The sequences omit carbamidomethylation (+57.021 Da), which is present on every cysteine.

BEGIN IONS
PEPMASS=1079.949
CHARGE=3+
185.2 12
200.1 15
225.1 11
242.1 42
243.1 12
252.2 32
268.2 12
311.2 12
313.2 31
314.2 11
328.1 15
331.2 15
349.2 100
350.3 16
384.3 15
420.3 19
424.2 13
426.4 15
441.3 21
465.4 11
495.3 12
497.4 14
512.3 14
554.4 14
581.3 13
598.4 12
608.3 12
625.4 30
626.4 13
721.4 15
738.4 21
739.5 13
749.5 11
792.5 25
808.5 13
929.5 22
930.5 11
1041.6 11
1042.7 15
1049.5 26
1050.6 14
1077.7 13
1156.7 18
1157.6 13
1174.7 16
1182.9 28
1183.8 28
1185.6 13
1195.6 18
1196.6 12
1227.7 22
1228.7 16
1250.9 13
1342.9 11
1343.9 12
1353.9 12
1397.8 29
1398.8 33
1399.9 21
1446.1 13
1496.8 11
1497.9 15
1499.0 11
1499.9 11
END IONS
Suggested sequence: IQAQLALK[Label:13C(6)15N(2)]PGLIGNANMVGLANLHAMGIAPPK[Label:13C(6)15N(2)]
Certainty: almost certain
Modified residues: a heavy SILAC label on K8 and a heavy SILAC label on K32; Formula: C132[13C]12H245N37[15N]4O38S2; Calculated mass: 3236.8225 Da; Intensity explained: 59%; Bonds covered: 18 of 31; Residues the ladder does not order: I1-Q2, P9-M17, G19-L20, M26-I28, P31-K32
Ions assigned: 225.1 is b2-NH3; 242.1 is b2; 252.2 is y2; 313.2 is b3; 331.2 is y3-H2O; 349.2 is y3; 350.3 is y3 iso1; 420.3 is y4; 424.2 is b4-NH3; 441.3 is b4; 465.4 is y9++; 554.4 is b5; 608.3 is b6-NH3; 625.4 is b6; 626.4 is b6 iso1; 721.4 is y7; 738.4 is b7; 739.5 is b7 iso1; 792.5 is y8; 929.5 is y9; 930.5 is y9 iso1; 1041.6 is b21++; 1042.7 is y10; 1156.7 is y11; 1157.6 is y11 iso1; 1182.9 is y24++; 1227.7 is y12; 1228.7 is y12 iso1; 1250.9 is y25++; 1342.9 is y27++; 1397.8 is y14; 1496.8 is y15

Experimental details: The biological source of the sample is Homo sapiens. Note that the instrument was Orbitrap Fusion. Fragment m/z values are accurate only to about 0.5.